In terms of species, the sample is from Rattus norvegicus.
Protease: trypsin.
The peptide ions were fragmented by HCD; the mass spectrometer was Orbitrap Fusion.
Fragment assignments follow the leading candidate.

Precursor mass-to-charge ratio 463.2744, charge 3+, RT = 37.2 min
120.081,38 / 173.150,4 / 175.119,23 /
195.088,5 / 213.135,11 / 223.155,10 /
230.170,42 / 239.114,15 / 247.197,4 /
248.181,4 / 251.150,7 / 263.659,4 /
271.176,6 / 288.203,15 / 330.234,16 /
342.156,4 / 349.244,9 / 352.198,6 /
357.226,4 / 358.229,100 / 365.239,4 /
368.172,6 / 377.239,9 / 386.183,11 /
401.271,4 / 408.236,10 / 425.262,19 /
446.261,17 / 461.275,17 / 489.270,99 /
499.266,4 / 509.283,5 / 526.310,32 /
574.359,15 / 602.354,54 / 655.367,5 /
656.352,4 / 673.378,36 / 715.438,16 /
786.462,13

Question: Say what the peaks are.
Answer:
immonium F	120.081
y1+	175.119
y3++	213.135
HI-CO internal	223.155
tag ion	230.170
TH internal	239.114
HI internal	251.150
y4++	263.659
y2-NH3+	271.176
y2+	288.203
a1+	330.234
THI internal	352.198
b1+	358.229
FTH-H2O internal	368.172
FTH internal	386.183
y3-NH3+	408.236
y3+	425.262
a2+	461.275
b2+	489.270
LFTH internal	499.266
y4-NH3+	509.283
y4+	526.310
a3+	574.359
b3+	602.354
y5-H2O+	655.367
y5-NH3+	656.352
y5+	673.378
b4+	715.438
y6+	786.462

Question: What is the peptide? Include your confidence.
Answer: (+229.16)-QMLLFTHIR
Assignment confidence: firm, 99%

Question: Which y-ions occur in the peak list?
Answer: y1, y2, y3, y4, y5 and y6.

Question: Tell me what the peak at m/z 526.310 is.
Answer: m/z 526.310 is y4+: the last 4 residues (THIR), charge 1+.

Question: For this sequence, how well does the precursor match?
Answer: The m/z should be 463.2742 in theory, so the error is +0.4 ppm.

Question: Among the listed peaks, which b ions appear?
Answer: b1, b2, b3 and b4.